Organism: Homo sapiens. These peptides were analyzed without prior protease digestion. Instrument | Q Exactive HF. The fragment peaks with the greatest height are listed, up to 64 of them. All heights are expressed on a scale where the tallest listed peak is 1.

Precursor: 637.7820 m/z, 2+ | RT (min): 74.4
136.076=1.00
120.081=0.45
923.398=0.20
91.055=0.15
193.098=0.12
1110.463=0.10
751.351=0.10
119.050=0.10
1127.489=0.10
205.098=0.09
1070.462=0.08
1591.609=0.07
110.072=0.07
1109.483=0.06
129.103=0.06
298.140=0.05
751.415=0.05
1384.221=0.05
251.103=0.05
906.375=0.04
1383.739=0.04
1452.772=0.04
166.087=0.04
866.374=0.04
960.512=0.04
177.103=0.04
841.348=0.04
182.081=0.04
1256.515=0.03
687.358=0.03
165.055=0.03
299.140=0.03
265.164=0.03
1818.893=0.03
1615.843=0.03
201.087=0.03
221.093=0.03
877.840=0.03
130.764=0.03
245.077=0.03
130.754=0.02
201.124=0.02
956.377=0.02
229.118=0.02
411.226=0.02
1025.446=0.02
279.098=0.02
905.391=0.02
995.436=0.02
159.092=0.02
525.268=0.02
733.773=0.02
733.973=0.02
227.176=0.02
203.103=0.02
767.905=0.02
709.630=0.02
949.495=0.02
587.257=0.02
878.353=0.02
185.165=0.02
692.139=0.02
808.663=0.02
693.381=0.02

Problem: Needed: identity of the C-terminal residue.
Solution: Phenylalanine, i.e. F.

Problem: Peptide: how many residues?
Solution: A total of 13 residues.

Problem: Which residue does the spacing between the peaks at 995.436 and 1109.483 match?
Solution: Observed difference: 114.047. Matching residue: asparagine (N). Residue mass: 114.043.

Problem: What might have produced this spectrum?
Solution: FGFGDSRGGGGNF
Confidence: very high, 99%
Also possible: none

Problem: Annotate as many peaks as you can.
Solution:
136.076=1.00 n/a
120.081=0.45 imm(F)
923.398=0.20 y10
91.055=0.15 n/a
193.098=0.12 n/a
1110.463=0.10 y12-NH3
751.351=0.10 y8
119.050=0.10 n/a
1127.489=0.10 y12
205.098=0.09 b2
1070.462=0.08 y11
1591.609=0.07 n/a
110.072=0.07 n/a
1109.483=0.06 b12
129.103=0.06 n/a
298.140=0.05 n/a
751.415=0.05 n/a
1384.221=0.05 n/a
251.103=0.05 n/a
906.375=0.04 y10-NH3
1383.739=0.04 n/a
1452.772=0.04 n/a
166.087=0.04 y1
866.374=0.04 y9
960.512=0.04 n/a
177.103=0.04 a2
841.348=0.04 n/a
182.081=0.04 n/a
1256.515=0.03 n/a
687.358=0.03 n/a
165.055=0.03 n/a
299.140=0.03 n/a
265.164=0.03 n/a
1818.893=0.03 n/a
1615.843=0.03 n/a
201.087=0.03 n/a
221.093=0.03 n/a
877.840=0.03 n/a
130.764=0.03 n/a
245.077=0.03 n/a
130.754=0.02 n/a
201.124=0.02 n/a
956.377=0.02 n/a
229.118=0.02 n/a
411.226=0.02 n/a
1025.446=0.02 n/a
279.098=0.02 n/a
905.391=0.02 y10-H2O
995.436=0.02 b11
159.092=0.02 n/a
525.268=0.02 n/a
733.773=0.02 n/a
733.973=0.02 n/a
227.176=0.02 n/a
203.103=0.02 n/a
767.905=0.02 n/a
709.630=0.02 n/a
949.495=0.02 n/a
587.257=0.02 n/a
878.353=0.02 n/a
185.165=0.02 n/a
692.139=0.02 n/a
808.663=0.02 n/a
693.381=0.02 n/a

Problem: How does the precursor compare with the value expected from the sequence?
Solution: Theoretical m/z = 637.7811, thus error = +1.4 ppm.

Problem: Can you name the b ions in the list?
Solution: b2, b11 and b12.